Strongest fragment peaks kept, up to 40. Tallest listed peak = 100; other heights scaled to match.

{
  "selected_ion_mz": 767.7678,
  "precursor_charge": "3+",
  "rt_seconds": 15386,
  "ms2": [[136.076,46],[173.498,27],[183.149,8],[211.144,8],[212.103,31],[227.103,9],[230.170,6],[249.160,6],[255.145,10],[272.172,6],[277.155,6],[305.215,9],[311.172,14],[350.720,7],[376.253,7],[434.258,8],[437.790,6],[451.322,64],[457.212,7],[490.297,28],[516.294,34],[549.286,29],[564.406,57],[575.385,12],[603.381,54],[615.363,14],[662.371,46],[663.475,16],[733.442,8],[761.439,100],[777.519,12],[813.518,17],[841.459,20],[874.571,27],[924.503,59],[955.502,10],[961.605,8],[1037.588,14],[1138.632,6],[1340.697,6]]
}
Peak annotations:
- 451.322: y1 +K[TMTpro]
- 564.406: y2 +L
- 663.475: y3 +V
- 777.519: y4 +N
- 874.571: y5 +P
- 437.790: y5 2+
- 961.605: y6 +S
- 434.258: b1 +[TMTpro]-E
- 549.286: b2 +D
- 662.371: b3 +L
- 761.439: b4 +V
- 924.503: b5 +Y
- 1037.588: b6 +L
- 1138.632: b7 +T
- 1340.697: b9 +SD
- 733.442: a4
- 212.103: internal-PN
- 249.160: internal-YL-CO
- 277.155: internal-YL
- 311.172: internal-PNV
- 136.076: imm(Y)
- 305.215: whole tag
First choice: [TMTpro]-EDLVYLTSDSPNVLK[TMTpro] (99%)
Chemical formula: C91[13C]14H171N19[15N]4O33; Error: +2.4 ppm; Matched intensity: 67%; Cleavages seen: 13 of 14; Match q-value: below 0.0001; Taxon: Mus musculus; Residues the ladder does not order: S8-D9
Apparently also in the isolation window: [TMTpro]-ANIPIMDTGENPEVPFPR (3+, m/z 767.73): y2 272.172, b2 490.297, y4 516.294, b3 603.381, y5 615.363, b5 813.518, y7 841.459, y8 955.502

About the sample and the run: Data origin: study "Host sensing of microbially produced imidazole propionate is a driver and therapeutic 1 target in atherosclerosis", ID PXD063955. Taxonomy: Mus musculus. The study tests whether the microbial metabolite imidazole propionate (ImP) drives atherosclerosis through the imidazoline-1 receptor in myeloid cells. Mouse bone marrow-derived macrophages and embryonic fibroblasts were treated in vitro with or without ImP (10 µM), with or without the receptor antagonist AGN192403, for 3 h, then analysed by proteomics and phosphoproteomics. Protein digestion was performed with trypsin. Fragmentation: HCD; instrument: Orbitrap Fusion.